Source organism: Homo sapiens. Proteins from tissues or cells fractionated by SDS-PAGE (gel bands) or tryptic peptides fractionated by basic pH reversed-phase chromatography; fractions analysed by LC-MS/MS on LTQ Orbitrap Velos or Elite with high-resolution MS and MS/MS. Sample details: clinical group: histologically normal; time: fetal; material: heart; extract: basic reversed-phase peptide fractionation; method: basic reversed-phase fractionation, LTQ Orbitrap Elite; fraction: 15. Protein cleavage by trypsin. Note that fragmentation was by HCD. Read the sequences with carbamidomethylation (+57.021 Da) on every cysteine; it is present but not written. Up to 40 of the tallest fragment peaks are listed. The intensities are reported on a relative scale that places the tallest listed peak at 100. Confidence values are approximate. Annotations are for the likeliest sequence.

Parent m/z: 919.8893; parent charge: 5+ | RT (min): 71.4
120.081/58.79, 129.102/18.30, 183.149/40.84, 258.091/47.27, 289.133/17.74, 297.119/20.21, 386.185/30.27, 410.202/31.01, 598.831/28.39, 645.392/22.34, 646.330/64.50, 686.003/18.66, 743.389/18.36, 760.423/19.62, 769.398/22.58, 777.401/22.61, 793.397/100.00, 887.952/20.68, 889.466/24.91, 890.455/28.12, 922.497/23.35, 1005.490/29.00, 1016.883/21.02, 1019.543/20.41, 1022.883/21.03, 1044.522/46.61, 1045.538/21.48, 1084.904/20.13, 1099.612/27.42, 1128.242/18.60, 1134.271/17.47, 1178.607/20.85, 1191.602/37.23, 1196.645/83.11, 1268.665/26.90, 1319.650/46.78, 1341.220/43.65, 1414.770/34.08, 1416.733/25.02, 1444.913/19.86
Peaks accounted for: 120.081 = imm. F, 129.102 = y1-H2O, 258.091 = internal PC, 289.133 = internal CK, 297.119 = b3, 386.185 = internal PCK, 410.202 = b4, 598.831 = y10^2, 645.392 = y5, 646.330 = b6, 743.389 = y6-NH3, 760.423 = y6, 793.397 = b7, 889.466 = y7, 890.455 = b8, 1022.883 = y26^3, 1044.522 = b10, 1084.904 = b29^3, 1099.612 = y9, 1191.602 = b11, 1196.645 = y10, 1319.650 = b12, 1341.220 = y23^2, 1414.770 = y12, 1416.733 = b13
Interpretation: (pyro)-QANLVHFPPGFQPIPCKPLFFDLALNHVAFPPLEDKLEQK, probability 90%
Modified residues: cyclisation to pyroglutamate on the N-terminus
Precursor error: +4.9 ppm
Share of listed intensity explained: 73%
Source protein: Signal recognition particle subunit SRP68 (SRP68, Q9UHB9)
Protein's organism: Homo sapiens
Measured neutral mass: 4594.410 Da
Order not shown by the fragments: Q1-N3, V5-H6, P9-G10, P15-K17, P18-V28, P32-L33, K36-K40